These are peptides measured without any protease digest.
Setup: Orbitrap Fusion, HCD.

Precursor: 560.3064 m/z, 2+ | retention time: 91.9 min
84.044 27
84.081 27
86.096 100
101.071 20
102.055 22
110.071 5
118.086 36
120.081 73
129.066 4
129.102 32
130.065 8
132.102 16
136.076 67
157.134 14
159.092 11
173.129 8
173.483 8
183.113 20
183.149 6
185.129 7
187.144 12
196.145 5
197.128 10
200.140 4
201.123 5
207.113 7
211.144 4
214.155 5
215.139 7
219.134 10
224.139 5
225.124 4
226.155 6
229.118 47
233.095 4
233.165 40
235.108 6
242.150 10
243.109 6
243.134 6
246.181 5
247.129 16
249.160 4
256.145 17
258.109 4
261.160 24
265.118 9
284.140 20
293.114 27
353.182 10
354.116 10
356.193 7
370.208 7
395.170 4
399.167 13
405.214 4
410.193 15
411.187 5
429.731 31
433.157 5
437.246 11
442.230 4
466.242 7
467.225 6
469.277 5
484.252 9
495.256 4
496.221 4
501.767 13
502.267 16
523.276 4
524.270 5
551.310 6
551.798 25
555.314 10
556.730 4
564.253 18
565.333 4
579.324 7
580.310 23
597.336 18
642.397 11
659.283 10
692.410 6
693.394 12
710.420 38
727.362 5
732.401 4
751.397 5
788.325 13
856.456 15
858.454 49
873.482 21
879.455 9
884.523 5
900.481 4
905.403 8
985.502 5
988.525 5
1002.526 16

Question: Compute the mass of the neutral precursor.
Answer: Evaluating 2 × (m/z − 1.00728) gives 1118.598 Da.

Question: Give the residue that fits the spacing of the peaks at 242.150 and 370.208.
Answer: The distance between the peaks is 128.058, which fits the residue mass of glutamine (Q), 128.059.

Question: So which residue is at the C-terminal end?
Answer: Valine (V)

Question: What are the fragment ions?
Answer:
* 118.086 = y1
* 247.129 = y2
* 410.193 = y3
* 523.276 = y4
* 242.150 = b2
* 370.208 = b3
* 484.252 = b4
* 597.336 = b5
* 710.420 = b6
* 873.482 = b7
* 1002.526 = b8
* 229.118 = y2-H2O
* 224.139 = b2-H2O
* 225.124 = b2-NH3
* 353.182 = b3-NH3
* 466.242 = b4-H2O
* 467.225 = b4-NH3
* 579.324 = b5-H2O
* 580.310 = b5-NH3
* 692.410 = b6-H2O
* 693.394 = b6-NH3
* 856.456 = b7-NH3
* 985.502 = b8-NH3
* 101.071 = a1
* 214.155 = a2
* 551.798 = precursor-NH3 2+
* 243.109 = internal QN
* 265.118 = internal YE-CO
* 293.114 = internal YE
* 356.193 = internal LQN
* 469.277 = internal LQNL
* 84.044 = Imm-E-H2O
* 86.096 = Imm-L/I
* 102.055 = Imm-E
* 136.076 = Imm-Y

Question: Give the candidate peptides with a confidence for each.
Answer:
#1 QLQNLLYEV, almost certain, 99%

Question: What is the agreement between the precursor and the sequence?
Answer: +1.0 ppm, based on a calculated m/z of 560.3059.